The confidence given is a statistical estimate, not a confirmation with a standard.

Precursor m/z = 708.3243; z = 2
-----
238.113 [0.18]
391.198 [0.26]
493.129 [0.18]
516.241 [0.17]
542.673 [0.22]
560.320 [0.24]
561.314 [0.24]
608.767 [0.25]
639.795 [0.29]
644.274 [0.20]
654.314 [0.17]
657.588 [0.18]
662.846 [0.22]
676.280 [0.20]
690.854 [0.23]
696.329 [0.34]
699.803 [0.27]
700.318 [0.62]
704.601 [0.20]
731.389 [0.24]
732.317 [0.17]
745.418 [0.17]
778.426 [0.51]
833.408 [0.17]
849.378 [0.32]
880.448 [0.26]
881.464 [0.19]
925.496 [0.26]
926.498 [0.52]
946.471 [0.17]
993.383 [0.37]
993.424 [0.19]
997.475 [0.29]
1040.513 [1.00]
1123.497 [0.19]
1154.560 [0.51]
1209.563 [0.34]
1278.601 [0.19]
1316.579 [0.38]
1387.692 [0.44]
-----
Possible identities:
1) M[+15.9949]NNDFAFHLYK (confidence 99%)
Elemental formula: C65H90N16O18S | Calculated monoisotopic mass: 1414.6340 Da | Error: +0.1 ppm | Matched intensity: 27% | Bond coverage: 6 of 10 | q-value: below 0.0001 | Neutral mass: 1414.634 Da | Residues whose order the peaks leave open: M1-N2, A6-F7, L9-K11
Ions assigned: 560.320 = y4, 778.426 = y6, 925.496 = y7, 1040.513 = y8, 1154.560 = y9, 993.383 = b8, 699.803 = parent-NH3++

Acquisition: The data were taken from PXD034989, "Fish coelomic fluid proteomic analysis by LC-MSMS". The study characterises the proteome of rainbow trout coelomic fluid and looks for proteins that explain why salmonid eggs stay viable after ovulation. Coelomic fluid from three salmonid species was compared with ovarian fluid from non-salmonid fishes. Rainbow trout coelomic fluid was also fractionated by gel filtration and anion exchange, and the fractions that preserved egg viability were analysed. Proteins were proteolysed with trypsin. Instrument = timsTOF Pro.